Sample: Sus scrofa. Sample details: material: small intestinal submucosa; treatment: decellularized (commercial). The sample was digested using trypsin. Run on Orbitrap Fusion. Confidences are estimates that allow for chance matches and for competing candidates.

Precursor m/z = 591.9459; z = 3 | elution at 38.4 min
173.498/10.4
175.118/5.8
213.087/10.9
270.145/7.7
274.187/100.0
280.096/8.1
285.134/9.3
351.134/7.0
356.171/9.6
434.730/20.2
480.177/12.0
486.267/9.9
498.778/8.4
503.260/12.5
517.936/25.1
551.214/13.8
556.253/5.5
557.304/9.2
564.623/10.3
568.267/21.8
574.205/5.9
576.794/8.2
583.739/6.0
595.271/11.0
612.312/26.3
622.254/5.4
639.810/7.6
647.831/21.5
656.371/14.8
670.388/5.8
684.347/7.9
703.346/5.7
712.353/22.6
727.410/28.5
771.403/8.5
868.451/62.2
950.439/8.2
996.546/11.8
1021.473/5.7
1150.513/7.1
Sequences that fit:
1. AC[Trioxidation]KEAAFHPDVAPDVR | 85%
Modified residues: trioxidation on C2 | Cleavages seen: 14 of 15 | Measured neutral mass: 1772.816 Da
Fragment matches:
ion	m/z
y1	175.118
internal PD	213.087
y2	274.187
internal C[Trioxidation]K	280.096
internal FH	285.134
b3	351.134
internal AFH	356.171
y8^2	434.730
b4	480.177
y4	486.267
y9^2	503.260
y14^3	517.936
b5	551.214
y5	557.304
y15^3	568.267
y10^2	576.794
internal PDVAPD	595.271
y11^2	612.312
b6	622.254
y12^2	647.831
y6	656.371
y13-H2O^2	703.346
y13^2	712.353
y7	771.403
y8	868.451